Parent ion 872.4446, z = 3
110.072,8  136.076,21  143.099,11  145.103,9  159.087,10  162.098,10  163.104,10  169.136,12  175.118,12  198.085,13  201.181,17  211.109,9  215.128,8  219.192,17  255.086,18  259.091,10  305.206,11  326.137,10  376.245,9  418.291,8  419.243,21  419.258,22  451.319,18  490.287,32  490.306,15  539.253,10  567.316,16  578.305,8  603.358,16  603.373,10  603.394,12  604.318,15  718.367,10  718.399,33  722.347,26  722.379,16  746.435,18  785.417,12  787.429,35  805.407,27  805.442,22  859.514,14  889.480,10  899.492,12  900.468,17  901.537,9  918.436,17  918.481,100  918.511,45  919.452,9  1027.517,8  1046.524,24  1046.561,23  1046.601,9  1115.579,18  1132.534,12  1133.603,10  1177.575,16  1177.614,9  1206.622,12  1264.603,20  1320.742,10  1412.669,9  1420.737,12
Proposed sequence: [iTRAQ8plex]-NALDSLQSAFSMQPVGSQFQR (very strong, 99%)
Modifications: an iTRAQ 8-plex tag on the N-terminus
Chemical formula: C106[13C]7H179N32[15N]O36S
Share of listed intensity explained: 46%
Cleavages seen: 15 of 20
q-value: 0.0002
Residues the ladder does not order: A9-F10, P14-V15, G16-S17, Q18-Q20
Peaks accounted for:
110.072,8 [n/a]  136.076,21 [n/a]  143.099,11 [n/a]  145.103,9 [n/a]  159.087,10 [n/a]  162.098,10 [n/a]  163.104,10 [n/a]  169.136,12 [n/a]  175.118,12 [y(1)+]  198.085,13 [n/a]  201.181,17 [n/a]  211.109,9 [n/a]  215.128,8 [n/a]  219.192,17 [n/a]  255.086,18 [n/a]  259.091,10 [n/a]  305.206,11 [n/a]  326.137,10 [n/a]  376.245,9 [n/a]  418.291,8 [n/a]  419.243,21 [n/a]  419.258,22 [b(1)+]  451.319,18 [n/a]  490.287,32 [b(2)+]  490.306,15 [n/a]  539.253,10 [n/a]  567.316,16 [n/a]  578.305,8 [y(4)+]  603.358,16 [n/a]  603.373,10 [b(3)+]  603.394,12 [n/a]  604.318,15 [n/a]  718.367,10 [n/a]  718.399,33 [b(4)+]  722.347,26 [y(6)+]  722.379,16 [n/a]  746.435,18 [n/a]  785.417,12 [n/a]  787.429,35 [b(5)-H2O+]  805.407,27 [n/a]  805.442,22 [b(5)+]  859.514,14 [n/a]  889.480,10 [n/a]  899.492,12 [n/a]  900.468,17 [y(8)-H2O+]  901.537,9 [n/a]  918.436,17 [n/a]  918.481,100 [y(8)+]  918.511,45 [b(6)+]  919.452,9 [n/a]  1027.517,8 [n/a]  1046.524,24 [y(9)+]  1046.561,23 [b(7)+]  1046.601,9 [n/a]  1115.579,18 [b(8)-H2O+]  1132.534,12 [n/a]  1133.603,10 [b(8)+]  1177.575,16 [y(10)+]  1177.614,9 [n/a]  1206.622,12 [n/a]  1264.603,20 [y(11)+]  1320.742,10 [n/a]  1412.669,9 [n/a]  1420.737,12 [b(11)-H2O+]

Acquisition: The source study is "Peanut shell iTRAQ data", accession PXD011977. Source organism: Arachis hypogaea. Conditions of this sample: run type: fraction series; material: shell; extract: high-pH reversed-phase peptide fraction; itraq channels: mixed treatment conditions. Protein digestion was performed with trypsin. The mass spectrometer was TripleTOF 5600.